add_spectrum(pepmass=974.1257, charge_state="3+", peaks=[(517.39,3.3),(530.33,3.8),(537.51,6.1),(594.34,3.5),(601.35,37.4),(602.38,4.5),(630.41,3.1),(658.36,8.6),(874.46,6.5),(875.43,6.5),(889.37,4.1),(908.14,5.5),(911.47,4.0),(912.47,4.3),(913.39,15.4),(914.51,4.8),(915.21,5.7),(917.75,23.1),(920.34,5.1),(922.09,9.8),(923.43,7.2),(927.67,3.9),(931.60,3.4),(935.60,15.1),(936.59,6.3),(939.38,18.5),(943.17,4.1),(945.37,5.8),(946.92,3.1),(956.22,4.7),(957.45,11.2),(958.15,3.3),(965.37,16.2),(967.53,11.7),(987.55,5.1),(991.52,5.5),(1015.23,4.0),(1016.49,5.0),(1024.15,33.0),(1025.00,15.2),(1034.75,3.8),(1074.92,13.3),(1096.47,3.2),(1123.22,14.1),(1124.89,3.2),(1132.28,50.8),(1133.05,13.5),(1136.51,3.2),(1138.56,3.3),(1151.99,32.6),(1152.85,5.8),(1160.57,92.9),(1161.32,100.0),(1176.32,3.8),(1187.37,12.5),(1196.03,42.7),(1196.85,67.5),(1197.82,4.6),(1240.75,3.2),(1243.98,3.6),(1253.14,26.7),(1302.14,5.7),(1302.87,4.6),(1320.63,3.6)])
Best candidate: unidentified
Neutral mass: 2919.355 Da

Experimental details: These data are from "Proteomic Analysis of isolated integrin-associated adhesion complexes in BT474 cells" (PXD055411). The biological material was derived from Homo sapiens. Sample conditions: strain: BT474; material: isolated integrin-associated adhesion complexes. Spectra were acquired on LTQ FT. Low-resolution MS/MS; allow 0.5 m/z on fragment masses.